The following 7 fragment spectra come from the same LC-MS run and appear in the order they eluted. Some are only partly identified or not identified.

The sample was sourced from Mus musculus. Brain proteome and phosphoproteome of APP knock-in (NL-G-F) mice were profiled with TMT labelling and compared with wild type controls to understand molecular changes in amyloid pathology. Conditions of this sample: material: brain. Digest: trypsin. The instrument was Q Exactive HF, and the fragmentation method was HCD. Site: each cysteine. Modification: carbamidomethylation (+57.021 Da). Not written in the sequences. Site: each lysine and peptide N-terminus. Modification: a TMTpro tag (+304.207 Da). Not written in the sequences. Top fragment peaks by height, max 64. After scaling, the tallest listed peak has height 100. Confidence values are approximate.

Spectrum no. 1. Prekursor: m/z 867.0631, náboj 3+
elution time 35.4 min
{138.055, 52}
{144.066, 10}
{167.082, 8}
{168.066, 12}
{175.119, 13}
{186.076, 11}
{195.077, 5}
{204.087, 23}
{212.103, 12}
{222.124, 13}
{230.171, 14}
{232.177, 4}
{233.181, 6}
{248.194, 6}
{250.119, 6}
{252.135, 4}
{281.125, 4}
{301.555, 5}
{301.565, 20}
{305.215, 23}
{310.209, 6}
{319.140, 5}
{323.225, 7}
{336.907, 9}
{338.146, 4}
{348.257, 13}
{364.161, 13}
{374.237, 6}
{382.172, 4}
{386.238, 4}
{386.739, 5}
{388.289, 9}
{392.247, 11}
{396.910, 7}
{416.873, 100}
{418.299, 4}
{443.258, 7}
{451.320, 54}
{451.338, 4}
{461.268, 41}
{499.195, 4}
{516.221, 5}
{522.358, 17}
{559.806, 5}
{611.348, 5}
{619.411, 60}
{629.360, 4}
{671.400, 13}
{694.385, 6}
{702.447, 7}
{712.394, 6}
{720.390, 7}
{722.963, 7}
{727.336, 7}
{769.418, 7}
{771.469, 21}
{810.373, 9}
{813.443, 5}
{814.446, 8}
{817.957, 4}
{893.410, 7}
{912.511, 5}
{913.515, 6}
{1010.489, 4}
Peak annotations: no assignments
Match: not identified

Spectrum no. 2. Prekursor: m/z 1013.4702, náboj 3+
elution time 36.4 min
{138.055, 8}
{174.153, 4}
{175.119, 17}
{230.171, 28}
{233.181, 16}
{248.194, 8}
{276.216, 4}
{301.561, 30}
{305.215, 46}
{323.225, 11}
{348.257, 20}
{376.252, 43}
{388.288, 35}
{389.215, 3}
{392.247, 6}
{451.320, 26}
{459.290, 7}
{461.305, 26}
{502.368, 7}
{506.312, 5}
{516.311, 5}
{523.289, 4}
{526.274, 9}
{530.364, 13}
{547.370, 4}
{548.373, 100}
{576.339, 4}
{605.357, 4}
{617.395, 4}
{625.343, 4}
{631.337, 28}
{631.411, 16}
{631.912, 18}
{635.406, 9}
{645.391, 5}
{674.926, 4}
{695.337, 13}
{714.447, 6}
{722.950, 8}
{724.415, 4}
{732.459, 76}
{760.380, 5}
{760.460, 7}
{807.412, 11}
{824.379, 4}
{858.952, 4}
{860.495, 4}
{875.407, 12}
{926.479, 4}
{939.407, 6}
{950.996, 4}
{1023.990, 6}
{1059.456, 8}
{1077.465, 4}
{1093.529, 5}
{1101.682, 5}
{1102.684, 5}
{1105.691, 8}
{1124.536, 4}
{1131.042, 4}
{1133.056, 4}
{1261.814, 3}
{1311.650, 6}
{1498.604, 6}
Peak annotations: no assignments
Match: unassigned

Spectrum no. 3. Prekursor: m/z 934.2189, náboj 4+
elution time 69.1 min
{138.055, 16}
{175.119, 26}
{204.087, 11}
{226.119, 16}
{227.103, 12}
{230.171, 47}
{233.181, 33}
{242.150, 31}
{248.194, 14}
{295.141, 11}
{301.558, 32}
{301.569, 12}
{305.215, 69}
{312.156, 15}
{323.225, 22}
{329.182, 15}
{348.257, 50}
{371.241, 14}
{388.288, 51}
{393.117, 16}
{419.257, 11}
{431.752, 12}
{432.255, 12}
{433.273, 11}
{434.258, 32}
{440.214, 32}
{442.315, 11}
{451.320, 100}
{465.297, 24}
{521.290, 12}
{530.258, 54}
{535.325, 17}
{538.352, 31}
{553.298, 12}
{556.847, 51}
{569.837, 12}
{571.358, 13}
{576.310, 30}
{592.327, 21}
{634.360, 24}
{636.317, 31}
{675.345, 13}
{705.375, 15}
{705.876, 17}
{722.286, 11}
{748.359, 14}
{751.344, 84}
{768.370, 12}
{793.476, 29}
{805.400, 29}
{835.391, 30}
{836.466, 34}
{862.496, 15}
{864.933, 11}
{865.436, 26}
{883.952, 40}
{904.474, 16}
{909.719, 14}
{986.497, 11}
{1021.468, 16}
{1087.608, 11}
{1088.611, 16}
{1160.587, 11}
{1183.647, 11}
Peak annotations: no assignments
Match: no peptide assigned

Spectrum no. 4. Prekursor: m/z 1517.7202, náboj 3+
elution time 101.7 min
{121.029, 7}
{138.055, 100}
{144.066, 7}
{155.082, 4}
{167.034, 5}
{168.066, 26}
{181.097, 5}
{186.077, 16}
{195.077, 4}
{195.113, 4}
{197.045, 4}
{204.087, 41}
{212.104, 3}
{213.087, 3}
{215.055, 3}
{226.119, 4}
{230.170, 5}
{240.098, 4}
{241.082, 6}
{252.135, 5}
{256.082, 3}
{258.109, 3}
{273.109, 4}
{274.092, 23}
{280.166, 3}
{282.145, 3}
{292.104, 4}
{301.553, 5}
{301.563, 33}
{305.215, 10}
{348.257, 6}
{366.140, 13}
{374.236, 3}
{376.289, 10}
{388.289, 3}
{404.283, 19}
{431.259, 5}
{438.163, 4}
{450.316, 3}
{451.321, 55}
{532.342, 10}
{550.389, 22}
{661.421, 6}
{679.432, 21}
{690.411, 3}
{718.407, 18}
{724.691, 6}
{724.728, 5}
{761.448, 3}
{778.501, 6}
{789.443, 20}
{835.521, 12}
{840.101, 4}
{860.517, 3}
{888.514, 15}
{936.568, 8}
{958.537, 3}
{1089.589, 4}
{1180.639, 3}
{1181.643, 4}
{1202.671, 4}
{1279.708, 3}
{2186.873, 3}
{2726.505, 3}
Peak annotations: no assignments
Match: no confident match

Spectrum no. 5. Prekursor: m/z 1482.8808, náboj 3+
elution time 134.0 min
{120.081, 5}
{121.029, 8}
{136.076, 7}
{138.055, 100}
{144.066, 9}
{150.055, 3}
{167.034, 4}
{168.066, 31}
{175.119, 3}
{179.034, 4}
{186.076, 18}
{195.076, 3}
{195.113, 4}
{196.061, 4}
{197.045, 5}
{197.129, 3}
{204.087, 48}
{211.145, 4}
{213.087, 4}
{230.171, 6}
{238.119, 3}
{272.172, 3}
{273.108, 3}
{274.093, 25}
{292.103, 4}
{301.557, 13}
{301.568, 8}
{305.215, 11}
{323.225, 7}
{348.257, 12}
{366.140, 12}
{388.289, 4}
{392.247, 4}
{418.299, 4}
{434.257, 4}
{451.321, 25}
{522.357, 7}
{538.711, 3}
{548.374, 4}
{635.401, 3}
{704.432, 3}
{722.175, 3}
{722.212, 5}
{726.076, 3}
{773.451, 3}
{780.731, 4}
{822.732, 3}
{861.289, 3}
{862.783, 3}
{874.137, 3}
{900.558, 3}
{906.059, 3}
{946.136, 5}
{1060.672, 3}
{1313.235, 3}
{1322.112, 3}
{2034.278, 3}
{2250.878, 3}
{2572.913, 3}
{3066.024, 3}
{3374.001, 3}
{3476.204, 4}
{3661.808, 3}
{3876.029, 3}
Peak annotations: no assignments
Match: no confident match

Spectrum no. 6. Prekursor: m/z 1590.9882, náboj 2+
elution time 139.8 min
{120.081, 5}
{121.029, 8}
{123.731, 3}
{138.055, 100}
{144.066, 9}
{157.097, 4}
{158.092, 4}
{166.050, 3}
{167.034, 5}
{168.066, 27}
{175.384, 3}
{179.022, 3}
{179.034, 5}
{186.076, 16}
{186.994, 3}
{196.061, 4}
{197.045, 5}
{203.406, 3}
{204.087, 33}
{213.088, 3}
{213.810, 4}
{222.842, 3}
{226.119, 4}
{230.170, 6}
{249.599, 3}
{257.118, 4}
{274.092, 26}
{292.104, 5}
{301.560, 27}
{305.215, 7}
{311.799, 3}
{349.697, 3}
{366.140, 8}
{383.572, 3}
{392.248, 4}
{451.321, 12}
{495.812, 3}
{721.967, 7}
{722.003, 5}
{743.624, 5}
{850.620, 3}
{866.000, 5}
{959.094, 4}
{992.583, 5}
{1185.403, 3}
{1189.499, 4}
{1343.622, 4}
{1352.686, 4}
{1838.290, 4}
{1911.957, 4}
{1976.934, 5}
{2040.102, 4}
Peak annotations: no assignments
Match: unassigned

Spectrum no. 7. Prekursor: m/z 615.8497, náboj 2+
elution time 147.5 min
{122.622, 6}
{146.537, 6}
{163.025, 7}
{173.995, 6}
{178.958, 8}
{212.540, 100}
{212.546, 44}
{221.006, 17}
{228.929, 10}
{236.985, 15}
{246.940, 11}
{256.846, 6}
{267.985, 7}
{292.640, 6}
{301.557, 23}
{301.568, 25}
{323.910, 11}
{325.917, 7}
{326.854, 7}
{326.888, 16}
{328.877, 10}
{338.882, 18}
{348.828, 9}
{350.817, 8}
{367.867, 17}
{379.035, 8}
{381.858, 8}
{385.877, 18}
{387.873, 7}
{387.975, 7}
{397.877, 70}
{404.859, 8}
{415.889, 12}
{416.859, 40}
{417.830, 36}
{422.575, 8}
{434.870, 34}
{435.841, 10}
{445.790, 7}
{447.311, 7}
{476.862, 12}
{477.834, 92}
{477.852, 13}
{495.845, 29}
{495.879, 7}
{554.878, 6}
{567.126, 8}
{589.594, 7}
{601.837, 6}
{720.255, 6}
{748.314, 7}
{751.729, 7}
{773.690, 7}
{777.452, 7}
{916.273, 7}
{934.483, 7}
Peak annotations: no assignments
Match: no reliable match